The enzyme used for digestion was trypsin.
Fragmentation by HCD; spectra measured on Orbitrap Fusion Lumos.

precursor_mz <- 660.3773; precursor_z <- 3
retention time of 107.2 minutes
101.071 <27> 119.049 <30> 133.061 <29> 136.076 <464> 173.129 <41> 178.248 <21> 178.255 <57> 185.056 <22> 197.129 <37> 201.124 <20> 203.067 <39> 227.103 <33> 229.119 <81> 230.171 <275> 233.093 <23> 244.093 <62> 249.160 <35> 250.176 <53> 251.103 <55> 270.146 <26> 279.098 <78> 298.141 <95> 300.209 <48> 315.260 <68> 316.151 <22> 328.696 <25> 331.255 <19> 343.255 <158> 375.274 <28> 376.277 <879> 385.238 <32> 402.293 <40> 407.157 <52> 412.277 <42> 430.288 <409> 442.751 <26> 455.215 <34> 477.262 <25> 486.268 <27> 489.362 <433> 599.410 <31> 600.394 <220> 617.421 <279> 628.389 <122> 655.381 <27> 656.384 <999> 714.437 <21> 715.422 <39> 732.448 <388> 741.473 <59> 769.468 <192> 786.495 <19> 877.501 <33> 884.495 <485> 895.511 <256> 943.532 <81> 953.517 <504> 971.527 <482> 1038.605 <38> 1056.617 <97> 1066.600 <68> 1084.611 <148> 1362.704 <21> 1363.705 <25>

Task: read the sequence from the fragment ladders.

Neutral precursor mass: 1978.110 Da, from m/z 660.3773 at charge 3+.

y-ion ladder, read starting at the C-terminus, from H2O plus a proton (19.018):
y1 376.277: +357.259 = K(+229.16)
y2 489.362: +113.085 = L/I
y3 617.421: +128.059 = Q
y4 732.448: +115.027 = D
y5 895.511: +163.063 = Y
Beyond the last y ion, up to the whole peptide (MH+): 1083.61 = unidentified residues

b-ion series, N-terminus onward, starting at 1.007 (a proton):
b1 343.255: +342.248 = L/I with the terminal +229.16
b2 430.288: +87.033 = S
b4 656.384: +226.096 = perhaps E + P (order unknown)
b5 769.468: +113.084 = L/I
b6 884.495: +115.027 = D
b7 971.527: +87.032 = S
b8 1084.611: +113.084 = L/I
b10 1362.704: +278.093 = perhaps D + Y, or F + M, or M + M(+15.99) (order unknown)
MH+ minus water minus the last b ion: 598.40 = unidentified residues

From these steps alone: [TMT6plex]-LS<226.096>LDSLYDQLK[TMT6plex]. Read L as L or I.

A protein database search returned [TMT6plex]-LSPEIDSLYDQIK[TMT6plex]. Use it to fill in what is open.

Gap 226.096 -> PE (226.095)
The peptide's calculated mass is 1978.103 Da.

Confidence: 0.99
Labelled peaks: imm(Q) at 101.07 | imm(Y) at 136.08 | int SL-CO at 173.13 | int DS-H2O at 185.06 | int SL at 201.12 | int DS at 203.07 | int PE at 227.10 | int ID at 229.12 | intact tag at 230.17 | int DQ at 244.09 | int YD-CO at 251.10 | int YD at 279.10 | int IDS-H2O at 298.14 | a1 at 315.26 | int IDS at 316.15 | b1 at 343.26 | y1 at 376.28 | a2 at 402.29 | int YDQ at 407.16 | b2-H2O at 412.28 | b2 at 430.29 | int PEID at 455.22 | y2 at 489.36 | y3-H2O at 599.41 | y3-NH3 at 600.39 | y3 at 617.42 | a4 at 628.39 | b4 at 656.38 | y4-H2O at 714.44 | y4-NH3 at 715.42 | y4 at 732.45 | a5 at 741.47 | b5 at 769.47 | y5-H2O at 877.50 | b6 at 884.50 | y5 at 895.51 | a7 at 943.53 | b7-H2O at 953.52 | b7 at 971.53 | a8 at 1056.62 | b8-H2O at 1066.60 | b8 at 1084.61 | b10 at 1362.70 | b10 isotope at 1363.71